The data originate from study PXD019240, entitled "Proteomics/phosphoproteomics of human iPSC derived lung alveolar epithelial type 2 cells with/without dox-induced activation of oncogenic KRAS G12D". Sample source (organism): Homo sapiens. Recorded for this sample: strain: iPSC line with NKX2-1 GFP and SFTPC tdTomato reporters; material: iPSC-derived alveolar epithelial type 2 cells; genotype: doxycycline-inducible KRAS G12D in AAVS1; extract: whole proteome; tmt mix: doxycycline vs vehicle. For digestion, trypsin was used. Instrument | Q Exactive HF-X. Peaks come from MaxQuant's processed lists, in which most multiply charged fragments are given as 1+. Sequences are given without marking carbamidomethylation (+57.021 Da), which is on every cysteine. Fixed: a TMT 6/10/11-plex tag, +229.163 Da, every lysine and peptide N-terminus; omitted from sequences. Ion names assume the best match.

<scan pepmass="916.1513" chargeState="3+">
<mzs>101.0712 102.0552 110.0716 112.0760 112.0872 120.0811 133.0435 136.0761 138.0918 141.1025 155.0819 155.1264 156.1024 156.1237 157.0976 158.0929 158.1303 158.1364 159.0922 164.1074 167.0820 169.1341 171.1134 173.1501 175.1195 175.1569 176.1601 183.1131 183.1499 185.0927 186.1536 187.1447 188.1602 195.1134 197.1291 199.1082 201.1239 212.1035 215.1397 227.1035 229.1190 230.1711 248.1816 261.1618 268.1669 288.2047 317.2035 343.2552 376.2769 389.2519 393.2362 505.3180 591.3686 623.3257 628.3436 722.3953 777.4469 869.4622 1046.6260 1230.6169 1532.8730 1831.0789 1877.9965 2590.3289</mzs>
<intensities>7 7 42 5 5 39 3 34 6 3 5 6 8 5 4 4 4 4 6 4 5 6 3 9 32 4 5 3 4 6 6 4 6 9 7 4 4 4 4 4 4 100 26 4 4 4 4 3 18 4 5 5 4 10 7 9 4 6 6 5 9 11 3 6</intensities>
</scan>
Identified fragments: 230.1711 -> intact tag | 120.0811 -> imm(F) | 136.0761 -> imm(Y) | 175.1195 -> y1 | 623.3257 -> b3 | 722.3953 -> b4 | 102.0552 -> imm(E) | 869.4622 -> b5 | 1230.6169 -> y10 | 393.2362 -> b1 | 112.0872 -> imm(R-NH3) | 158.0929 -> y1-NH3 | 389.2519 -> y3 | 288.2047 -> y2 | 1877.9965 -> y16
Suggested sequence: YTEVFPPTPVRPAFSFYETLR (confidence 90%)
Modifications: only the fixed ones | Mass error: -1.8 ppm | Intensity explained: 45% | Bonds covered: 8 of 20 | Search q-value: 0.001 | Residues whose order the peaks leave open: T2-E3, P6-R11, P12-E18